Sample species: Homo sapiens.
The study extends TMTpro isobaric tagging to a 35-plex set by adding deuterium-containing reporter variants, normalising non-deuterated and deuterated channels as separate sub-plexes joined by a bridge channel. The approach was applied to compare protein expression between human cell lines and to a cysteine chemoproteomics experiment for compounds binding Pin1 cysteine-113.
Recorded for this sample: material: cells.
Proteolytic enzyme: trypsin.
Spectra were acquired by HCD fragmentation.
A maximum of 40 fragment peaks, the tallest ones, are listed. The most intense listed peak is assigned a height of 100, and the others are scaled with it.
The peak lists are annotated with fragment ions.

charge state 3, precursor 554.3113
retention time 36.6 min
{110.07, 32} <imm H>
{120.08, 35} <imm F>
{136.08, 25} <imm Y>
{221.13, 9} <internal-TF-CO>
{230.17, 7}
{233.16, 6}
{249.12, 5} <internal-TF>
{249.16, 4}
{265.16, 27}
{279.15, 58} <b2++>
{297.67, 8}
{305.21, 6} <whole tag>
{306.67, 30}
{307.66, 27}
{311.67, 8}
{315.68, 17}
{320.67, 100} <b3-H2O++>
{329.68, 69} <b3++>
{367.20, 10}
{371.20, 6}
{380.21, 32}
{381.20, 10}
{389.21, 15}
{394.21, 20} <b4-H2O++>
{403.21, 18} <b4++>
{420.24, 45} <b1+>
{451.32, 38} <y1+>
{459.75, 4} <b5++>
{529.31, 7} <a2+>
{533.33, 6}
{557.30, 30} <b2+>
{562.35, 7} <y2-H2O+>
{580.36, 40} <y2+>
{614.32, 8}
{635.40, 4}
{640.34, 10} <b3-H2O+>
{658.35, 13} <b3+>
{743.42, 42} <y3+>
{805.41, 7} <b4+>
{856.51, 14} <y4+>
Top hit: [TMTpro]-DHTFLYEK[TMTpro]
How sure: near certain
Calculated mass: 1659.9118 Da | Intensity explained: 74% | Measured neutral mass: 1659.912 Da